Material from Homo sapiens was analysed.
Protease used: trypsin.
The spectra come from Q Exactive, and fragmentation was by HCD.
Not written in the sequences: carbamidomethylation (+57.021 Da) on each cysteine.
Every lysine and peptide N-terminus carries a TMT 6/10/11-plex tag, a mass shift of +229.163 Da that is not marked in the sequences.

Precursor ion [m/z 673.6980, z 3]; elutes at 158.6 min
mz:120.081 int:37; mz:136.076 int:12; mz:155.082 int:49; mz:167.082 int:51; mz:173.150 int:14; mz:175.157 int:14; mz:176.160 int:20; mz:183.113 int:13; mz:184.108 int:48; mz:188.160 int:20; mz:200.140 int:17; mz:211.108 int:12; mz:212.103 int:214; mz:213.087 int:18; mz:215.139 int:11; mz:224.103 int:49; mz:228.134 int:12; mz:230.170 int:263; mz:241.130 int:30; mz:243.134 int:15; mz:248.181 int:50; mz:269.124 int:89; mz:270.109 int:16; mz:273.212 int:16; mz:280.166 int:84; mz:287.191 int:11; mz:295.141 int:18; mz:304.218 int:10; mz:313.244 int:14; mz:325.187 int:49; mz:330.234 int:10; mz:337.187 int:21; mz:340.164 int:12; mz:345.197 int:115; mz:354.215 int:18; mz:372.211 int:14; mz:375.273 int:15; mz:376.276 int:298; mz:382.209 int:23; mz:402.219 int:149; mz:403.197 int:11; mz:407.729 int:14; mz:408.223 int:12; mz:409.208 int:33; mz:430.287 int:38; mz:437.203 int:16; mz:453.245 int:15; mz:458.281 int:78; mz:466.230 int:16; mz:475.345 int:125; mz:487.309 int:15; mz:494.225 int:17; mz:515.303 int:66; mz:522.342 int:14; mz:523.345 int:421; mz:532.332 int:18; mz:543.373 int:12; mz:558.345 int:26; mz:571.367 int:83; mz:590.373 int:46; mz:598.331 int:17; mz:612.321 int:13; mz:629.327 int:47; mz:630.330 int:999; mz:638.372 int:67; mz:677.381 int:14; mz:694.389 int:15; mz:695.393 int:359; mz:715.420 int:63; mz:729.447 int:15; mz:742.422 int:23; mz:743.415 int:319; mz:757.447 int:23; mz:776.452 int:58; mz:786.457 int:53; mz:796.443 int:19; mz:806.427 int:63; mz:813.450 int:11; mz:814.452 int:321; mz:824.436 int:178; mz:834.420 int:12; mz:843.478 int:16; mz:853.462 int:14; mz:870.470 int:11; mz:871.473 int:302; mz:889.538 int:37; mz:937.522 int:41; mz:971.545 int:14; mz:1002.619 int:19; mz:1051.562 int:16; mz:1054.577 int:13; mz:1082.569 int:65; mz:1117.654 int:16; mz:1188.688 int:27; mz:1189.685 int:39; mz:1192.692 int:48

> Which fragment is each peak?
376.28 is y1 +K | 523.35 is y2 +F | 638.37 is y3 +D | 695.39 is y4 +G | 824.44 is y5 +E | 937.52 is y6 +L | 1051.56 is y7 +N | 287.19 is b1 +G | 402.22 is b2 +D | 515.30 is b3 +L | 630.33 is b4 +D | 743.42 is b5 +I | 814.45 is b6 +A | 871.47 is b7 +G | 1082.57 is b9 +PN | 677.38 is y4-H2O | 806.43 is y5-H2O | 612.32 is b4-H2O | 796.44 is b6-H2O | 853.46 is b7-H2O | 487.31 is a3 | 715.42 is a5 | 786.46 is a6 | 843.48 is a7 | 1054.58 is a9 | 155.08 is int. GP | 184.11 is int. PN-CO | 200.14 is int. NL-CO | 212.10 is int. PN | 215.14 is int. LE-CO | 228.13 is int. NL | 243.13 is int. LE | 269.12 is int. GPN | 325.19 is int. PNL | 340.16 is int. AGPN | 382.21 is int. GPNL | 120.08 is imm. F | 230.17 is whole tag

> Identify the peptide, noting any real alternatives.
GDLDIAGPNLEGDFK 0.99

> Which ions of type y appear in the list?
y1, y2, y3, y4, y5, y6 and y7.

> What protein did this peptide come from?
Neuroblast differentiation-associated protein AHNAK (AHNAK, Q09666), residues 3431 to 3445.

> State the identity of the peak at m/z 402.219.
The ion b2 accounts for m/z 402.219: the first 2 residues (GD), charge 1+.

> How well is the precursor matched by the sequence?
Calculated m/z 673.6981 implies an error of -0.2 ppm.